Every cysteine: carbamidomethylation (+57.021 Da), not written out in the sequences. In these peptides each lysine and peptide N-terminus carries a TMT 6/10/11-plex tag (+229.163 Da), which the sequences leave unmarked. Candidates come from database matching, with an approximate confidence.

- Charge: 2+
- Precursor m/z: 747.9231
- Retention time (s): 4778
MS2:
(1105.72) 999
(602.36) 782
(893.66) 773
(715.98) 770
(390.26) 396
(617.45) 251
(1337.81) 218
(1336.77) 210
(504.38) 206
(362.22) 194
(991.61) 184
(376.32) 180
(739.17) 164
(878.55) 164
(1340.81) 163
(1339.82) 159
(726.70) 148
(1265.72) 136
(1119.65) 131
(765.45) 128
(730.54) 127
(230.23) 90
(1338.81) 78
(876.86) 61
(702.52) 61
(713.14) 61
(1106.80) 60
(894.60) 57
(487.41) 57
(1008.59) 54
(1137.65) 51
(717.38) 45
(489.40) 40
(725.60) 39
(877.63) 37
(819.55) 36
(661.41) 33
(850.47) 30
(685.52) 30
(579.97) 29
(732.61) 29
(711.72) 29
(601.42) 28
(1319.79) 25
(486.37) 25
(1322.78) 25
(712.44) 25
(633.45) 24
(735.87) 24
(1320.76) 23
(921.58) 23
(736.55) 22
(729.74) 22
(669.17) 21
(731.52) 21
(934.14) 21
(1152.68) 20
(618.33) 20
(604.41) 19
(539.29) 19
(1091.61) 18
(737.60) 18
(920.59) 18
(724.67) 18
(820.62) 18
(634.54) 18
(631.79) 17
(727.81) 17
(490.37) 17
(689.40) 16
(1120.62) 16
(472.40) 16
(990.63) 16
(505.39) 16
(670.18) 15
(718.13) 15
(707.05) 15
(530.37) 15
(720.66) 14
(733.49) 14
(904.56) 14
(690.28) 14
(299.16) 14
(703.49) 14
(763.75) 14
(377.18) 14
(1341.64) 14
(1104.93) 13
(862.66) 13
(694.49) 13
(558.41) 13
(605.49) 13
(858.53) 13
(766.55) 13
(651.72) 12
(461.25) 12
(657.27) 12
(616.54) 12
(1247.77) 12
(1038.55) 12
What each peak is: 362.22 [a1]; 376.32 [y1]; 377.18 [y1 M+1]; 390.26 [b1]; 486.37 [y2-H2O]; 504.38 [y2]; 505.39 [y2 M+1]; 602.36 [b3]; 617.45 [y3]; 618.33 [y3 M+1]; 730.54 [y4]; 731.52 [y4 M+1]; 739.17 [p-H2O^2]; 765.45 [b4]; 766.55 [b4 M+1]; 850.47 [a5]; 878.55 [b5]; 893.66 [y5]; 894.60 [y5 M+1]; 991.61 [b6]; 1008.59 [y6]; 1105.72 [y7]; 1106.80 [y7 M+1]; 1119.65 [b7]; 1120.62 [b7 M+1]
Candidate peptides:
1. CPDYIIQK (99%)
Molecular formula: C62[13C]8H113N13[15N]2O18S; Mass error: -0.1 ppm; Explained intensity: 59%; Bond coverage: 7 of 7; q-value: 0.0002; Source protein: Receptor-type tyrosine-protein phosphatase C (PTPRC, P08575); Residues: 789-796; Taxon: Homo sapiens; Measured neutral mass: 1493.832 Da; Order not fixed by the main ion series: none

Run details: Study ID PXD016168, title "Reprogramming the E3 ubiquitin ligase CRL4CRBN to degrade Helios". Taxon: Homo sapiens. The sample: run type: fraction series; strain: Jurkat; material: cells; health: T-cell acute lymphoblastic leukemia cell line; time: 4 hours; tmt channels: vehicle (DMSO) x3, ALV1 1 µM, ALV2 1 µM; fraction: 15. Cleaved with trypsin. Instrument used: Orbitrap Fusion Lumos. Fragmentation used: CID. Fragment tolerance: 0.5 m/z.